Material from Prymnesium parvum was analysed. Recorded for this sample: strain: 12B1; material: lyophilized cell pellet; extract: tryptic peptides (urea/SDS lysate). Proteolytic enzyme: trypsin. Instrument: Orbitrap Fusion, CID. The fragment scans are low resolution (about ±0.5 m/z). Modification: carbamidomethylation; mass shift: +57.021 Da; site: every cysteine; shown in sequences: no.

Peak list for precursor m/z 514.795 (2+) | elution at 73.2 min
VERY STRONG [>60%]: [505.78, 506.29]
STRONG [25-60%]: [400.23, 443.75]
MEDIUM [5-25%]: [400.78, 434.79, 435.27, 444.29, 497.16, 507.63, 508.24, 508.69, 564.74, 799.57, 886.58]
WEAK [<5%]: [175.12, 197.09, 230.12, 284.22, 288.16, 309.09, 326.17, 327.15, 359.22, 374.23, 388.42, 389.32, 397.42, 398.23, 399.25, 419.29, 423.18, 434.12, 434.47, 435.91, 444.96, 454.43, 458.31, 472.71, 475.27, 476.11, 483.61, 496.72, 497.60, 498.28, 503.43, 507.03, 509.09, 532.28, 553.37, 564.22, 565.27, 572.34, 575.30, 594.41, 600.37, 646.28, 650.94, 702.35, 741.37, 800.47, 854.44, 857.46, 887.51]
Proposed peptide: AASPPVAFLR - 99%
Mods: none | Chemical formula: C48H77N13O12 | Monoisotopic mass: 1027.5815 Da | Explained intensity: 50% | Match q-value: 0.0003 | From protein: E1 ubiquitin-activating enzyme (AB1Y20_007179, A0AB34IWQ4) | Taxon: Prymnesium parvum
Peak identities:
505.78	precursor-H2O++
400.23	y7++
443.75	y8++
434.79	y8-H2O++
435.27	y3
799.57	y7
886.58	y8
800.47	y7 isotope
230.12	b3
702.35	y6
288.16	y2
887.51	y8 isotope
741.37	b8
594.41	b7
327.15	b4
175.12	y1
854.44	b9
309.09	b4-H2O